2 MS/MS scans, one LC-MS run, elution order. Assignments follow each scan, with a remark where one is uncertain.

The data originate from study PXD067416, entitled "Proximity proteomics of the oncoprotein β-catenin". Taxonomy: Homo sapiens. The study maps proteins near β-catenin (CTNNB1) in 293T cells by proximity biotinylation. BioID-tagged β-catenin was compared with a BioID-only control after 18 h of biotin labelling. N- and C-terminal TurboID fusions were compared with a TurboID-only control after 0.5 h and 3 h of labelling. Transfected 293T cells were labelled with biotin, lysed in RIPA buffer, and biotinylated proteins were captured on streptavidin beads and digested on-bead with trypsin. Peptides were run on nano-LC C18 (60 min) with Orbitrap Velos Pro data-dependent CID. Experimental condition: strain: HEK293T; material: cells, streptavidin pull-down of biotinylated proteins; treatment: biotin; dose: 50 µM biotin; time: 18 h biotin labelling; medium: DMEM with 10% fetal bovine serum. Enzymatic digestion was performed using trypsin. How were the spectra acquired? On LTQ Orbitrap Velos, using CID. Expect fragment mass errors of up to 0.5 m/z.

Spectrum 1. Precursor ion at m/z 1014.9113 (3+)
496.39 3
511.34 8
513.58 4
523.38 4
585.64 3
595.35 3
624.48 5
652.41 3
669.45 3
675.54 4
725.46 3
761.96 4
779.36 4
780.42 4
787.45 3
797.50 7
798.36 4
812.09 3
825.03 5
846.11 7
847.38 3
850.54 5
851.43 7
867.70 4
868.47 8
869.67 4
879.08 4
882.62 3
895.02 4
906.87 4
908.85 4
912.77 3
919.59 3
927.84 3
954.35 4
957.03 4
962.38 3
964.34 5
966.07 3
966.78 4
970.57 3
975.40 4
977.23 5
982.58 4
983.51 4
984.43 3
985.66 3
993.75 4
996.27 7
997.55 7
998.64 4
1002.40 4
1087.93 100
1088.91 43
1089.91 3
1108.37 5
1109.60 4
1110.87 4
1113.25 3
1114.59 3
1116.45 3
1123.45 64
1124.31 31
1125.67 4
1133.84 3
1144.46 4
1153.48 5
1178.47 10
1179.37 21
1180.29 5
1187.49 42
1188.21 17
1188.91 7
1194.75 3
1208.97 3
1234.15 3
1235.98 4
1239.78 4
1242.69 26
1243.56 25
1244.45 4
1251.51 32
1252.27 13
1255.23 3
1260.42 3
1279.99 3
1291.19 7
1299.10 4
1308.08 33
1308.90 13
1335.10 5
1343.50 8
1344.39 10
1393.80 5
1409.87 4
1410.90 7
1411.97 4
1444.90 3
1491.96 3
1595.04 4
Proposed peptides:
  VGVTALQQAPAVDVVAIGLMSGQVIIHNIK isolated at M+1 - 0.45
  VGVTALQQAPAVDVVAIGLMSGQ(+0.98)VIIHNIK - 0.20
  another sequence or form - 0.35
Ions assigned (top candidate): [(624.48, "y5"), (1239.78, "y11"), (1409.87, "y13"), (1087.93, "y21^2"), (1123.45, "y22^2"), (1187.49, "y23^2"), (1251.51, "y24^2"), (1308.08, "y25^2"), (1343.50, "y26^2"), (669.45, "b7"), (868.47, "b9"), (1178.47, "y23-H2O^2"), (1242.69, "y24-NH3^2 or y24-H2O^2")]

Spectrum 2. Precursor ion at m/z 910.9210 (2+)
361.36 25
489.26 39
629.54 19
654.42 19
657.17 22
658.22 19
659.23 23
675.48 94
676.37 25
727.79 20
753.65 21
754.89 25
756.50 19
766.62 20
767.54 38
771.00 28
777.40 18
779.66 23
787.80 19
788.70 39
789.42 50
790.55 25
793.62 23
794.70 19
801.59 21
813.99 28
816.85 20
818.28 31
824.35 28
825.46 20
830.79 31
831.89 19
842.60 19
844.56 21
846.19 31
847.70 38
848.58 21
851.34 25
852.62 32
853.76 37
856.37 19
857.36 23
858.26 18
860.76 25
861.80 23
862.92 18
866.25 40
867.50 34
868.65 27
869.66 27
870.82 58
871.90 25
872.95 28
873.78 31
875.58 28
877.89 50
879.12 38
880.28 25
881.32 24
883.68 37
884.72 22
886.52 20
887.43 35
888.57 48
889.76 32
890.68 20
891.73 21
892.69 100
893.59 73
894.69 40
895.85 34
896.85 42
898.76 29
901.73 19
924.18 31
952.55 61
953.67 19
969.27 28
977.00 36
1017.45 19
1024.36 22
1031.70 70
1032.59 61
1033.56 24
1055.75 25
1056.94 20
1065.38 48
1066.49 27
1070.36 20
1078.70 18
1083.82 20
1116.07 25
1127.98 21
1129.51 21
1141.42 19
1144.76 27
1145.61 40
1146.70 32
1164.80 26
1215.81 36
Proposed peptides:
  MTDQEAIQDLWQWR isolated at M+1 - 0.60
  MTDQEAIQ(+0.98)DLWQWR - 0.10
  another sequence or form - 0.30
Ions assigned (top candidate): [(361.36, "y2"), (489.26, "y3"), (675.48, "y4"), (788.70, "y5"), (1031.70, "y7"), (1144.76, "y8"), (1215.81, "y9"), (789.42, "b7"), (1145.61, "b10"), (886.52, "y6-NH3"), (659.23, "b6-NH3"), (901.73, "p-H2O^2"), (790.55, "b7 isotope"), (1146.70, "b10 isotope")]